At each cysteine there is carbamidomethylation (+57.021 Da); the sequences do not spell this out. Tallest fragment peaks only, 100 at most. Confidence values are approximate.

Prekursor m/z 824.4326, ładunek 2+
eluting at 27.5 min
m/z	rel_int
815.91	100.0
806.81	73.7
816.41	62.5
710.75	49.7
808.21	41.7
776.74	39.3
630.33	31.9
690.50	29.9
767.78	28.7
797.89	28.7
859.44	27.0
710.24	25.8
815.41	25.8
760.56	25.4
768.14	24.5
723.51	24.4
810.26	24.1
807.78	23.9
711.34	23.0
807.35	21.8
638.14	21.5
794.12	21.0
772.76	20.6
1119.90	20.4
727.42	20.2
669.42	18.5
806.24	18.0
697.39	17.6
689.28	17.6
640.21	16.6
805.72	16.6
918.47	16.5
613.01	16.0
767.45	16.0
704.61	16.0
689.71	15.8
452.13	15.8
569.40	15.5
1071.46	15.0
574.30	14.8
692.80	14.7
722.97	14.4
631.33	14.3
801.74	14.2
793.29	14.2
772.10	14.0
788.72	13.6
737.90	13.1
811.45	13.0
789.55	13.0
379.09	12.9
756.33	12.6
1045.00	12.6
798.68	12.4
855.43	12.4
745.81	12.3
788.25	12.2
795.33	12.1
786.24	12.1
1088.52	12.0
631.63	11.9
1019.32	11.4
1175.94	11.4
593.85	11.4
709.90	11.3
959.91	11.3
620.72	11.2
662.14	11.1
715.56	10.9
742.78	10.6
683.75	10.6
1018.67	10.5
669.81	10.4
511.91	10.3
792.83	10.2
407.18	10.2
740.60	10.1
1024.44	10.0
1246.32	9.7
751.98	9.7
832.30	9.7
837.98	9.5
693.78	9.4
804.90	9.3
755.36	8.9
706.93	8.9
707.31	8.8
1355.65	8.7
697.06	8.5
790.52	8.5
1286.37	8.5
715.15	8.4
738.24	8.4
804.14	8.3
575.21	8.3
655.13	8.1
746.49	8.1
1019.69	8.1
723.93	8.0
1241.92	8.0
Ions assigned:
- 630.33: y5
- 1088.52: y9
- 689.28: b7
- 1355.65: b13-18
- 815.91: precursor-18^2
- 816.41: precursor-17^2
- 631.33: y5 iso1
Sequence: TTGNGEETLDNLKKK
P(correct): 99%
Close rivals: none
Theoretical neutral mass: 1646.8475 Da; Error: +1.9 ppm; Intensity explained: 14%; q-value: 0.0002; Neutral mass: 1646.851 Da

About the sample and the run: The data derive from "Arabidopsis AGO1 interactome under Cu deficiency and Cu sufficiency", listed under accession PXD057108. Sampled organism(s): Arabidopsis thaliana. Recorded for this sample: strain: Col-0; material: seedlings; time: 12 days growth; extract: Strep-Tactin affinity purification of TST-AGO1 complexes. The digesting enzyme was trypsin. Acquisition details: instrument Orbitrap Fusion, fragmentation CID. MS2 resolution: low (0.5 m/z tolerance).